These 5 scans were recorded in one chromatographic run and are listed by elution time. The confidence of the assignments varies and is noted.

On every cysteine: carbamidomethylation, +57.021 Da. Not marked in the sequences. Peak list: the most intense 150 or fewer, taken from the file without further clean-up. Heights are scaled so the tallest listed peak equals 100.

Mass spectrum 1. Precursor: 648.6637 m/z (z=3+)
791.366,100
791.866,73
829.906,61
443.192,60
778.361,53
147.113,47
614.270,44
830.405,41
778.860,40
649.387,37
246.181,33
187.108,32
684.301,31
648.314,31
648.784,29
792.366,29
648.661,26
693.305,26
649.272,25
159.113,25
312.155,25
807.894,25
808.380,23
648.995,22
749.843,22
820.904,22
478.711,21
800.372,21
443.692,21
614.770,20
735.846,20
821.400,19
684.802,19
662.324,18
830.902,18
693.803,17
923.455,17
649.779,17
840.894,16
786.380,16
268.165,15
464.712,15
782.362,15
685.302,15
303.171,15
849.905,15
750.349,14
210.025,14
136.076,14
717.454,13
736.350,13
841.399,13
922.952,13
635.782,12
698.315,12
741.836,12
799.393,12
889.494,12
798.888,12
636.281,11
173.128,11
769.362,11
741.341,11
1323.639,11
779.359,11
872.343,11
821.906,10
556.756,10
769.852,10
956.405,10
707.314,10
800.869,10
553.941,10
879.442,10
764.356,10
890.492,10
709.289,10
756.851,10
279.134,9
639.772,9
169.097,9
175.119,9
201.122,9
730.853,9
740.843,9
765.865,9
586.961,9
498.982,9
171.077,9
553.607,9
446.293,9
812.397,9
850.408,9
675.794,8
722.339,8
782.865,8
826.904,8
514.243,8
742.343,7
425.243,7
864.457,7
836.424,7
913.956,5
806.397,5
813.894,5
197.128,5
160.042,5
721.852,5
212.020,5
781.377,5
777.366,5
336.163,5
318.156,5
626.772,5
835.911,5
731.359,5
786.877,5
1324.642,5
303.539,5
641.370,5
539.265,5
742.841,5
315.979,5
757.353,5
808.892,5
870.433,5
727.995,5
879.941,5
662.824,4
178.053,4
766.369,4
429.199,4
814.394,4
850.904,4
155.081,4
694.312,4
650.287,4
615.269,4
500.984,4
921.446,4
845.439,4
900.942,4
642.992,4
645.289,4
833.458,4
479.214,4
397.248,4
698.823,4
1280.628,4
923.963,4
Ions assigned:
147.113	y1
246.181	y2
173.128	y3 2+
446.293	y4
717.454	y7
889.494	y9
1323.639	y13
662.324	y13 2+
730.853	y14 2+
781.377	y15 2+
829.906	y16 2+
553.607	y16 3+
879.442	y17 2+
922.952	y18 2+
187.108	b2
443.192	b8 2+
956.405	b9
478.711	b9 2+
556.756	b11 2+
614.270	b12 2+
693.305	b14 2+
749.843	b15 2+
800.372	b16 2+
849.905	b17 2+
721.852	y14-H2O 2+
722.339	y14-NH3 2+
820.904	y16-H2O 2+
870.433	y17-H2O 2+
913.956	y18-H2O 2+
169.097	b2-H2O
268.165	b3-H2O
684.301	b14-H2O 2+
740.843	b15-H2O 2+
791.366	b16-H2O 2+
840.894	b17-H2O 2+
159.113	a2
642.992	precursor-NH3 3+
648.661	precursor 3+
197.128	int VP
201.122	int SL
443.692	b8 2+ isotope
479.214	b9 2+ isotope
553.941	y16 3+ isotope
614.770	b12 2+ isotope
615.269	b12 2+ 2nd isotope
648.995	precursor 3+ isotope
662.824	y13 2+ isotope
684.802	b14-H2O 2+ isotope
685.302	b14-H2O 2+ 2nd isotope
693.803	b14 2+ isotope
731.359	y14 2+ isotope
741.341	b15-H2O 2+ isotope
741.836	b15-H2O 2+ 2nd isotope
742.343	b15-H2O 2+ 3rd isotope
750.349	b15 2+ isotope
791.866	b16-H2O 2+ isotope
792.366	b16-H2O 2+ 2nd isotope
800.869	b16 2+ isotope
821.400	y16-H2O 2+ isotope
821.906	y16-H2O 2+ 2nd isotope
830.405	y16 2+ isotope
830.902	y16 2+ 2nd isotope
841.399	b17-H2O 2+ isotope
850.408	b17 2+ isotope
850.904	b17 2+ 2nd isotope
879.941	y17 2+ isotope
890.492	y9 isotope
923.455	y18 2+ isotope
923.963	y18 2+ 2nd isotope
1324.642	y13 isotope
Possible identities:
* VSVPTHPEAVGDASLTVVK and a calcium ion in place of two protons (+37.947 Da), position not fixed by the fragments 90%

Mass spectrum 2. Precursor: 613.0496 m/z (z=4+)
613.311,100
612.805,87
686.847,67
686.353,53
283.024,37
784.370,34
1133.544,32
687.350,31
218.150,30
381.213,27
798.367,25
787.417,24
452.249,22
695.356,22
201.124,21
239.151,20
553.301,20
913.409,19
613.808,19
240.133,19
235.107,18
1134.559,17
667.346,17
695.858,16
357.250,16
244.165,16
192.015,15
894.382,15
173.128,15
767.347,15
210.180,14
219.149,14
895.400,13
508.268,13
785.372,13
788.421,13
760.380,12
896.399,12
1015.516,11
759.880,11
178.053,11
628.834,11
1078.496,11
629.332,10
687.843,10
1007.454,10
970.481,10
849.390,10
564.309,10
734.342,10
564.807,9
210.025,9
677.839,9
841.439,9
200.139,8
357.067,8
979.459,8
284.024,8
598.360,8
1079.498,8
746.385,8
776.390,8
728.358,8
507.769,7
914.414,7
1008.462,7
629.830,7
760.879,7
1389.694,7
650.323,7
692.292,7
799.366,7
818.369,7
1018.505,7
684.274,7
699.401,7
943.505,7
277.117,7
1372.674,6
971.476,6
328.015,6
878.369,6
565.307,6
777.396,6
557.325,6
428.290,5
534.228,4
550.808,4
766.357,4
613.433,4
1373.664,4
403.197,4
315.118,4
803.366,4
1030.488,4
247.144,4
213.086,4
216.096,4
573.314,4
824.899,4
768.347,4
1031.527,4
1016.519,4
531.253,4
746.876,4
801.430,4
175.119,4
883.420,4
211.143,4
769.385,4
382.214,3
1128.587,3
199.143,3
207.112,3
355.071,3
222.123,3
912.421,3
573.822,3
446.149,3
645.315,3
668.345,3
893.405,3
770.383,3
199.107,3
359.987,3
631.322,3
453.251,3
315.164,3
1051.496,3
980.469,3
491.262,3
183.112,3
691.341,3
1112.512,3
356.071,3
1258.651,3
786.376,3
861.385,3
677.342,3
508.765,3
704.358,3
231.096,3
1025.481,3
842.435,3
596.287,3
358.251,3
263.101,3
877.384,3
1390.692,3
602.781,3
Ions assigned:
218.150	y2
381.213	y3
452.249	y4
553.301	y5
667.346	y6
893.405	y15 2+
573.314	b9 2+
1389.694	b11
695.356	b11 2+
200.139	y2-H2O
201.124	y2-NH3
650.323	y6-NH3
894.382	y8-NH3
239.151	b2-H2O
240.133	b2-NH3
403.197	b3-NH3
531.253	b4-H2O
645.315	b5-NH3
801.430	b6-NH3
1015.516	b8-NH3
507.769	b8-H2O 2+
508.268	b8-NH3 2+
1128.587	b9-NH3
564.309	b9-H2O 2+
628.834	b10-H2O 2+
1372.674	b11-NH3
686.353	b11-H2O 2+
686.847	b11-NH3 2+
759.880	b12-H2O 2+
760.380	b12-NH3 2+
824.899	b13-NH3 2+
1025.481	b17-NH3 2+
207.112	int AY-CO
216.096	int NT
235.107	int AY
263.101	int DF
277.117	int FE
382.214	y3 isotope
453.251	y4 isotope
508.765	b8-NH3 2+ isotope
564.807	b9-H2O 2+ isotope
565.307	b9-H2O 2+ 2nd isotope
629.332	b10-H2O 2+ isotope
629.830	b10-H2O 2+ 2nd isotope
668.345	y6 isotope
687.350	b11-NH3 2+ isotope
695.858	b11 2+ isotope
760.879	b12-NH3 2+ isotope
1016.519	b8-NH3 isotope
1390.692	b11 isotope
Possible identities:
* QKYELRVDLEDFEN[+0.9840]NTAYAK with an M+2 precursor 70%
* QKYELRVDLEDFENN[+0.9840]TAYAK with an M+2 precursor 20%

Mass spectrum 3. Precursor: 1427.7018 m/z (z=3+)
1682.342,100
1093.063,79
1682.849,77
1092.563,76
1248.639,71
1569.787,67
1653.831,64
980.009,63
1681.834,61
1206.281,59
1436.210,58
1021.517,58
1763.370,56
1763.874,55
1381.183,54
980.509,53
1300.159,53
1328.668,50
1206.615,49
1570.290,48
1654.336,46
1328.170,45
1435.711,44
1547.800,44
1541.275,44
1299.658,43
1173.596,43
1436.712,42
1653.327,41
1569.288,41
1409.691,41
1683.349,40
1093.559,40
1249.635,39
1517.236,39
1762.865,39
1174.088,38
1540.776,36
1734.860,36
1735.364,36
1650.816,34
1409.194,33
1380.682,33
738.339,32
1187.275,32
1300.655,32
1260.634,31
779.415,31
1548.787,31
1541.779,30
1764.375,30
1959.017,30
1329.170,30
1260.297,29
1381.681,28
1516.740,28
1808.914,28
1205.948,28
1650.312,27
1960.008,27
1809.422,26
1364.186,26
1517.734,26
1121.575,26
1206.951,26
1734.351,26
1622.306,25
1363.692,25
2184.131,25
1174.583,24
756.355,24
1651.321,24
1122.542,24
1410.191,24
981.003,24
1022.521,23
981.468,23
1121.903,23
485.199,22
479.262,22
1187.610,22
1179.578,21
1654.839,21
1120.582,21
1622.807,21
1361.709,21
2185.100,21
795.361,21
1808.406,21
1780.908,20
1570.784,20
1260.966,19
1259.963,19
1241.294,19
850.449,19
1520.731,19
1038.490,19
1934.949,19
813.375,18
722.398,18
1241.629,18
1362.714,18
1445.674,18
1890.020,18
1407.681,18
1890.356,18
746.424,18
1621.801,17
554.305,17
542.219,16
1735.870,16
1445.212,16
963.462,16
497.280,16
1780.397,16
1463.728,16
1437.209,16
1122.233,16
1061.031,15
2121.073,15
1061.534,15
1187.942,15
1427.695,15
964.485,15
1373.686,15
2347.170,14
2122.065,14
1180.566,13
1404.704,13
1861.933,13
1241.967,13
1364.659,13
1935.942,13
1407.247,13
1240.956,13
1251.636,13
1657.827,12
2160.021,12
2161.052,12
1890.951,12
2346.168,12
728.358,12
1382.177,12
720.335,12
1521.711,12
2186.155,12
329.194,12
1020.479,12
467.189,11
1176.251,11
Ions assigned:
1463.728	y13
1520.731	y14
1407.681	y26 2+
779.415	b8
2185.100	b20
1121.575	b21 2+
1038.490	y20-H2O 2+
1762.865	b34-H2O 2+
1763.370	b34-H2O 2+ isotope
1763.874	b34-H2O 2+ 2nd isotope
1764.375	b34-H2O 2+ 3rd isotope
Possible identities:
* YFLVGAGAIGCELLKNFAM[+15.9949]IGLGCGEGGEIIVTDMDTIEK with an M+3 precursor 50%

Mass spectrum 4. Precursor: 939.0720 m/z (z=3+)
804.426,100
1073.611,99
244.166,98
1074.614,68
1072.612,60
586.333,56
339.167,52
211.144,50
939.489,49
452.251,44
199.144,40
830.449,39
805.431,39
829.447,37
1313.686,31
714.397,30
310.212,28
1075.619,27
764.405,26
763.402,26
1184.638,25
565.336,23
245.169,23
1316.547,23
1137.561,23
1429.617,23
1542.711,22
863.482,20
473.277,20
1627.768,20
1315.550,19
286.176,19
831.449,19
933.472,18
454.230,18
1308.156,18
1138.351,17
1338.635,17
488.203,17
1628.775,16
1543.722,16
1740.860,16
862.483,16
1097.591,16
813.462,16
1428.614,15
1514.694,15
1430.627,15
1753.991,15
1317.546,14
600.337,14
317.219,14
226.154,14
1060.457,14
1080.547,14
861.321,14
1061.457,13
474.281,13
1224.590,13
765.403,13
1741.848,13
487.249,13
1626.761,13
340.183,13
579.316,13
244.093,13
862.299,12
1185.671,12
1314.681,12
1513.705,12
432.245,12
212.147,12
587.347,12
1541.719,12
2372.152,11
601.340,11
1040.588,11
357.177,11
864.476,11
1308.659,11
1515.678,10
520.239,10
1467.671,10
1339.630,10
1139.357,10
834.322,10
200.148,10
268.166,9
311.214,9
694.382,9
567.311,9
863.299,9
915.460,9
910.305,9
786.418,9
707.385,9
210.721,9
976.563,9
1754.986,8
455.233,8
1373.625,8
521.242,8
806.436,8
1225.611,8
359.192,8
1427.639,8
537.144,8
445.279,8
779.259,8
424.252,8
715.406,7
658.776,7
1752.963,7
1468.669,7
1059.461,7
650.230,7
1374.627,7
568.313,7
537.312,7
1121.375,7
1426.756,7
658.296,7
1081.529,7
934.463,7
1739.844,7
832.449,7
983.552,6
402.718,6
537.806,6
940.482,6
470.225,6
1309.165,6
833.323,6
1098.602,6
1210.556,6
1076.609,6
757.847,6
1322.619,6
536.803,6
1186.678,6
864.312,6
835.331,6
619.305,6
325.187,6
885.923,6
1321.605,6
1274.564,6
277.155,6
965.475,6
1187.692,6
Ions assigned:
317.219	y3
432.245	y4
579.316	y5
804.426	y8
402.718	y8 2+
933.472	y9
1080.547	y10
1137.561	y11
1224.590	y12
1338.635	y13
1467.671	y14
537.144	b4
650.230	b5
779.259	b6
910.305	b7
786.418	y8-H2O
915.460	y9-H2O
1321.605	y13-NH3
1121.375	b10-NH3
805.431	y8 isotope
806.436	y8 2nd isotope
1322.619	y13-NH3 isotope
1339.630	y13 isotope
1468.669	y14 isotope
Possible identities:
* N[+0.9840]M[+15.9949]NCIEMGGNPLENSGFEPGAFDGLK 55%
* NM[+15.9949]N[+0.9840]CIEMGGNPLENSGFEPGAFDGLK 45%
Localization is not certain.

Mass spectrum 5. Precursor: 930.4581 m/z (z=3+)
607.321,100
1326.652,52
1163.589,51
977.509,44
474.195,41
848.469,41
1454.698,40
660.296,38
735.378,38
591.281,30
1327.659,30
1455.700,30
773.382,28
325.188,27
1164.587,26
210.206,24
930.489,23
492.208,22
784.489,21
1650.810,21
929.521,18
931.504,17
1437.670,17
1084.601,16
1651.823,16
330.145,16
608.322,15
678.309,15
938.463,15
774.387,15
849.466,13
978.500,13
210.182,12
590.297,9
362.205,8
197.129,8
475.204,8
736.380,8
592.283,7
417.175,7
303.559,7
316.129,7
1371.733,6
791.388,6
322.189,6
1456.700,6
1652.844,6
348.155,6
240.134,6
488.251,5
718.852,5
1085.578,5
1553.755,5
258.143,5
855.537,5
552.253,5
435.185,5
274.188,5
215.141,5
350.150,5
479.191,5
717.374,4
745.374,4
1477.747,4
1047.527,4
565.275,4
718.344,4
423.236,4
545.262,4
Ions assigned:
322.189	y2
423.236	y3
607.321	y5
735.378	y6
848.469	y7
977.509	y8
1163.589	y9
1326.652	y10
1454.698	y11
1553.755	y12
1650.810	y13
348.155	b3
435.185	b4
492.208	b5
591.281	b6
678.309	b7
791.388	b8
938.463	b9
590.297	y5-NH3
717.374	y6-H2O
718.344	y6-NH3
1437.670	y11-NH3
718.852	y11-H2O 2+
1047.527	y17-H2O 2+
330.145	b3-H2O
417.175	b4-H2O
474.195	b5-H2O
660.296	b7-H2O
773.382	b8-H2O
197.129	int PV
316.129	int WE
325.188	int PVQ
350.150	int YW
479.191	int YWE
488.251	int PVQY
592.283	b6 isotope
608.322	y5 isotope
736.380	y6 isotope
774.387	b8-H2O isotope
849.466	y7 isotope
1164.587	y9 isotope
1327.659	y10 isotope
1455.700	y11 isotope
1456.700	y11 2nd isotope
1651.823	y13 isotope
Possible identities:
* [+26.0157]-ASYSGVSLFSNPVQYWEIQPSTFR 90%

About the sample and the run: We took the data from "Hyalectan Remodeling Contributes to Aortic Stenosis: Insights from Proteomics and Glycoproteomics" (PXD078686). Species: Homo sapiens. Experimental condition: material: aortic valve leaflet; extract: 4 M guanidine hydrochloride extract (core matrisome), deglycosylated. The peptides result from digestion with trypsin. The instrument was Q Exactive HF, and the fragmentation method was HCD.